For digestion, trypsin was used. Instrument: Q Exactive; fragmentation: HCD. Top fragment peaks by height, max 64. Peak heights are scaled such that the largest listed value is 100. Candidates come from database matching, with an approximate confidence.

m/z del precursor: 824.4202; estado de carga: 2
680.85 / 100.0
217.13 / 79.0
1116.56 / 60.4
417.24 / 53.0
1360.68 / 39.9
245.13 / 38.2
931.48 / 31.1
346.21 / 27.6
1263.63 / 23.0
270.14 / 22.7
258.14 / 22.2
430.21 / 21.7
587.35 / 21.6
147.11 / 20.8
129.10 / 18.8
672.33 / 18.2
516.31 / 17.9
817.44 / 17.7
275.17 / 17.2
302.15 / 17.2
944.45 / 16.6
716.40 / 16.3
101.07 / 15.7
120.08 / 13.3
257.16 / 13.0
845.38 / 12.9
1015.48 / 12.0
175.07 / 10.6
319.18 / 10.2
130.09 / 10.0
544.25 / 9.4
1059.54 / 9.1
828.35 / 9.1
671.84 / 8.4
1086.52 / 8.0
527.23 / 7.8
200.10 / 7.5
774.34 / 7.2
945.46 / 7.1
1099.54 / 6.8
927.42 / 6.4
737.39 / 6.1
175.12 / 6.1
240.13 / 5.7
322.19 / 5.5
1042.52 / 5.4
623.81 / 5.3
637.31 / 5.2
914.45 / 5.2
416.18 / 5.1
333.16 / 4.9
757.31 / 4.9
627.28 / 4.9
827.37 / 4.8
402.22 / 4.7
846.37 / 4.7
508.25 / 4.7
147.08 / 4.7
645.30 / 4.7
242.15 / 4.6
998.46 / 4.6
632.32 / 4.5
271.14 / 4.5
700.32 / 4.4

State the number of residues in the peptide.
16 residues.

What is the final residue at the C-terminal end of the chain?
K = lysine.

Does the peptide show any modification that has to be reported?
Nope.

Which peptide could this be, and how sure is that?
SSIPFGQNTEAVAAQK
Estimated probability: 99%

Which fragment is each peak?
101.07  Imm-Q
120.08  Imm-F
129.10  y1-H2O
130.09  y1-NH3
147.08  a2
147.11  y1
175.07  b2
200.10  internal-AQ
217.13  internal-PF-CO
242.15  internal-AVA
245.13  internal-PF
257.16  y2-H2O
258.14  y2-NH3
270.14  b3-H2O
275.17  y2
302.15  internal-PFG
333.16  internal-FGQ
346.21  y3
416.18  internal-NTEA
417.24  y4
430.21  internal-PFGQ
516.31  y5
544.25  internal-PFGQN
587.35  y6
623.81  y12-NH3^2
632.32  y12^2
645.30  internal-PFGQNT
671.84  y13-H2O^2
672.33  y13-NH3^2
680.85  y13^2
700.32  b7-NH3
716.40  y7
737.39  y14^2
817.44  y8
931.48  y9
1042.52  y10-NH3
1059.54  y10
1099.54  y11-NH3
1116.56  y11
1263.63  y12
1360.68  y13

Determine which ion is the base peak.
The peak at m/z 680.85 belongs to y13^2, i.e. the last 13 residues (PFGQNTEAVAAQK), charge 2+.

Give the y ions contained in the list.
y1, y2, y3, y4, y5, y6, y7, y8, y9, y10, y11, y12, y13 and y14.

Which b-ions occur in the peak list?
b2.